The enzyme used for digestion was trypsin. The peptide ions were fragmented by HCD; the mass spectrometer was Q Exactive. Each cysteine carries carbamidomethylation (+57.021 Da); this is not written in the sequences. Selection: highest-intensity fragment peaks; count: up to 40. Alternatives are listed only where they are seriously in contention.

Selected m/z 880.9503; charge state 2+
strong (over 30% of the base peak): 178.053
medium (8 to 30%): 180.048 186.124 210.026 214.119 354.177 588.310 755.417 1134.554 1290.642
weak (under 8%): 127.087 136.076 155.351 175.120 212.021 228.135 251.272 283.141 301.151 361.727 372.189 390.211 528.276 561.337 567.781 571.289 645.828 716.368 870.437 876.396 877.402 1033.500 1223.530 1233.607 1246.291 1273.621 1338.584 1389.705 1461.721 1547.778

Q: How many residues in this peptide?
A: It has 17 residues.

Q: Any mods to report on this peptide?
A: No, nothing to report.

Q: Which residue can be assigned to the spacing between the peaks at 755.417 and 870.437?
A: The residue mass of aspartate (D) is 115.027, which matches the gap of 115.020.

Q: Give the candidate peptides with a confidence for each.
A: NVSAVGVTYDGHTALTR - 0.99

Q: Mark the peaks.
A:
y_1 +R	175.12
y_5	561.34
y_7 +GH	755.42
y_8 +D	870.44
y_9 +Y	1033.50
y_10 +T	1134.55
y_10(2+)	567.78
y_11 +V	1233.61
y_12 +G	1290.64
y_12(2+)	645.83
y_13 +V	1389.71
y_15 +SA	1547.78
b_2 +NV	214.12
b_3 +S	301.15
b_4 +A	372.19
b_6 +VG	528.28
y_12-17	1273.62
b_3-18	283.14
b_4-18	354.18
a_2	186.12
internal-AVG	228.14
imm Y	136.08

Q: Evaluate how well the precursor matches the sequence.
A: Calculation gives m/z 880.9499, hence an error of +0.4 ppm.

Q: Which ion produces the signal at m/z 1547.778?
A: m/z 1547.778 is y_15: the last 15 residues (SAVGVTYDGHTALTR), charge 1+.

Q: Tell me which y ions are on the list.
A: y1, y5, y7, y8, y9, y10, y11, y12, y13 and y15.